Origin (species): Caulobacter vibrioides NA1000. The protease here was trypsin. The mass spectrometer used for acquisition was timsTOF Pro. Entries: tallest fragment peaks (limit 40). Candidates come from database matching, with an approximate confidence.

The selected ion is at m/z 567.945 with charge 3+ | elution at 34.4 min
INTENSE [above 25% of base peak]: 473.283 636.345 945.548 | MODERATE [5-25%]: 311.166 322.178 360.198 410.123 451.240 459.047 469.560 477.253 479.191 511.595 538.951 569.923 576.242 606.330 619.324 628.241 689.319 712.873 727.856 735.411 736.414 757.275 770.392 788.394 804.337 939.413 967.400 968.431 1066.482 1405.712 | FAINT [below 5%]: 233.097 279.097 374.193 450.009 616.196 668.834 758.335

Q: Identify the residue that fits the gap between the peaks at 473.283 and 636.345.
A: Measured gap 163.062 versus residue mass 163.063: a match to tyrosine (Y).

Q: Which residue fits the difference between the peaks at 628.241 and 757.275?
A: Gap of 129.034 observed, consistent with residue mass 129.043 for glutamate (E).

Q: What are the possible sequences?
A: YDPDHEPLVYLQGR, probability 99%

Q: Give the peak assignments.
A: 636.345 -> y5, 473.283 -> y4, 945.548 -> y8, 360.198 -> y3, 757.275 -> b6, 1405.712 -> y12-H2O, 689.319 -> internal PDHEPL, 1066.482 -> b9, 735.411 -> y6, 479.191 -> internal PDHE, 606.330 -> y10^2+, 628.241 -> b5, 576.242 -> internal PDHEP, 619.324 -> y5-NH3, 279.097 -> b2

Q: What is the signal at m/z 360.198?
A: The ion y3 accounts for m/z 360.198: the last 3 residues (QGR), charge 1+.

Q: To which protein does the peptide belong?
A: FMN reductase (CCNA_02358, A0A0H3CAG3), residues 152 to 165.

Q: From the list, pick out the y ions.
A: y3, y4, y5, y6, y8 and y10.